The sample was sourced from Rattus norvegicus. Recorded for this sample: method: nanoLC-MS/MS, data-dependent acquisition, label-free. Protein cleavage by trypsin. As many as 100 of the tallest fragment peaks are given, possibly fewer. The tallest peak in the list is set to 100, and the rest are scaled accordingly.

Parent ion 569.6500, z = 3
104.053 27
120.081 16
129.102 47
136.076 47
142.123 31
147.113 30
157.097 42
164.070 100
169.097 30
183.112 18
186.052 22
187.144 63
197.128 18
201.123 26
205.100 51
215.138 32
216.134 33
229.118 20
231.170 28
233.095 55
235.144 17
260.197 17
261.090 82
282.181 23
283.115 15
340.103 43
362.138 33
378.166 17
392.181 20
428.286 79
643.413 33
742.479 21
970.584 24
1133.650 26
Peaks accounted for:
y1: 147.11
y2: 260.20
y4: 428.29
y6: 643.41
y7: 742.48
y9: 970.58
y10: 1133.65
b2: 215.14
y1-H2O: 129.10
b2-H2O: 197.13
a2: 187.14
internal PAI: 282.18
internal TME: 362.14
internal VYD: 378.17
internal EVY: 392.18
imm(M): 104.05
imm(Y): 136.08
Call: ITMEVYDLVSKPAIK
Assignment confidence: 0.99
Not ruled out: none
PTMs: none
Monoisotopic mass: 1705.9324 Da
Intensity explained: 47%
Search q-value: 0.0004
Protein match: CD48 antigen (Cd48, P10252)
Protein's organism: Rattus norvegicus